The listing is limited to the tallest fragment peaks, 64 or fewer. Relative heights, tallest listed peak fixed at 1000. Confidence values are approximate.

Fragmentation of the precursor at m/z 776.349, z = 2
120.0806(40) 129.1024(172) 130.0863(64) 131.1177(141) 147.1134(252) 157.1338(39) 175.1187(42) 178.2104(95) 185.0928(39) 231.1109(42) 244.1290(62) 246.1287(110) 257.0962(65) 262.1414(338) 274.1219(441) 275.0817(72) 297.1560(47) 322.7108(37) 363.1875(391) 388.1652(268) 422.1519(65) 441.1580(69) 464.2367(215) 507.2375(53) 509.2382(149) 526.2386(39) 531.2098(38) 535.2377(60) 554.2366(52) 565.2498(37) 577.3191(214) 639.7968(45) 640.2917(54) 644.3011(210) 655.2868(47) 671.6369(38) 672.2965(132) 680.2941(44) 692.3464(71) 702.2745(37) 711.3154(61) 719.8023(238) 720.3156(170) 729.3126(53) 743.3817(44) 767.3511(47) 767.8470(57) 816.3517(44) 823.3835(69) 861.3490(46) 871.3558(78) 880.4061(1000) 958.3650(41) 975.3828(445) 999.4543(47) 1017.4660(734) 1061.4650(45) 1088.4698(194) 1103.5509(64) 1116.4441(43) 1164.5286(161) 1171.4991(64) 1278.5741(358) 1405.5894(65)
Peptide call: LC(+57.02)NFHGMDLTTDK
Assignment confidence: near certain
Formula: C65H102N18O22S2; Theoretical neutral mass: 1550.6857 Da; Intensity explained: 83%; Taxon: Spodoptera frugiperda; Precursor neutral mass: 1550.683 Da; Order taken from the database: none
Fragment matches:
ion	m/z
imm. F	120.0806
y1-H2O	129.1024
y1-NH3	130.0863
y1	147.1134
y2-H2O	244.1290
a2	246.1287
y2	262.1414
b2	274.1219
int. C(+57.02)N	275.0817
y3	363.1875
b3	388.1652
int. C(+57.02)NF	422.1519
int. HGMD	441.1580
y4	464.2367
a4	507.2375
y9++	509.2382
b4	535.2377
y5	577.3191
y11++	639.7968
a5	644.3011
b5	672.2965
y6	692.3464
b6-H2O	711.3154
y12++	719.8023
b6	729.3126
p-H2O++	767.3511
p-NH3++	767.8470
y7	823.3835
y8	880.4061
b8-NH3	958.3650
b8	975.3828
y9-H2O	999.4543
y9	1017.4660
b9	1088.4698
y10	1164.5286
b10-H2O	1171.4991
y11	1278.5741
b12	1405.5894

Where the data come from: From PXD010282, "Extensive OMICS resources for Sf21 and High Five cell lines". Species listed for the study: Spodoptera frugiperda and Trichoplusia ni. Sample details: strain: High Five; material: cells; extract: tryptic peptides, high pH reversed-phase prefractionated; method: MaxQuant Andromeda peak list, HCD FTMS. Proteolysis was carried out with trypsin. Multiply charged fragments may be listed at their singly charged m/z, since the data were charge-deconvoluted.